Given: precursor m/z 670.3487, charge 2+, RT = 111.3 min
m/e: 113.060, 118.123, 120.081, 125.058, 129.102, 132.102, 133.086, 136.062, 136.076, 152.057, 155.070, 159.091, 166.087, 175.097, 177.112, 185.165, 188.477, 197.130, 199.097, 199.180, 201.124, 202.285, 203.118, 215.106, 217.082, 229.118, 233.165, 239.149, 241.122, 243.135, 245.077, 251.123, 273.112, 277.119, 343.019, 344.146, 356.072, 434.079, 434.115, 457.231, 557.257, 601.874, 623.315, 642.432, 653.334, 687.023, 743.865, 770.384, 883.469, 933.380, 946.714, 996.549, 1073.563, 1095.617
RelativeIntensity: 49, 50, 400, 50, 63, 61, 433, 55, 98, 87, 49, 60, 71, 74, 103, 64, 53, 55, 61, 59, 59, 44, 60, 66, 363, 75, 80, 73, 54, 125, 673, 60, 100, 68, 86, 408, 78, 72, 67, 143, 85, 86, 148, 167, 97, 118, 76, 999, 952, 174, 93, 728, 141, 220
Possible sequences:
1. DEVLLFERATF | 99%
Elemental formula: C62H94N14O19
Theoretical neutral mass: 1338.6820 Da
Precursor mass error: +0.7 ppm
Matched intensity: 62%
Bonds covered: 7 of 10
Measured neutral mass: 1338.683 Da
Order not shown by the fragments: D1-E2, E7-A9
Assignments: 120.081 [immonium F]; 166.087 [y1]; 201.124 [int. EV-CO]; 217.082 [a2]; 229.118 [int. EV]; 245.077 [b2]; 277.119 [int. FE]; 344.146 [b3]; 457.231 [b4]; 623.315 [y5]; 770.384 [y6]; 883.469 [y7]; 996.549 [y8]; 1073.563 [b9]; 1095.617 [y9]

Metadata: The sample is from Homo sapiens. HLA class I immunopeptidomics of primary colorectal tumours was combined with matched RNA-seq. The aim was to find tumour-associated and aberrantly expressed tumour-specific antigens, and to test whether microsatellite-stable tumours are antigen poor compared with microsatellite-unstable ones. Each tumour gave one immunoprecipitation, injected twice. Conditions of this sample: material: primary tumor tissue (rectum); clinical group: rectum adenocarcinoma; extract: HLA class I peptides (W6/32 immunoprecipitation). Peptides analyzed as is, no protease digest. The instrument in this experiment was Orbitrap Ascend.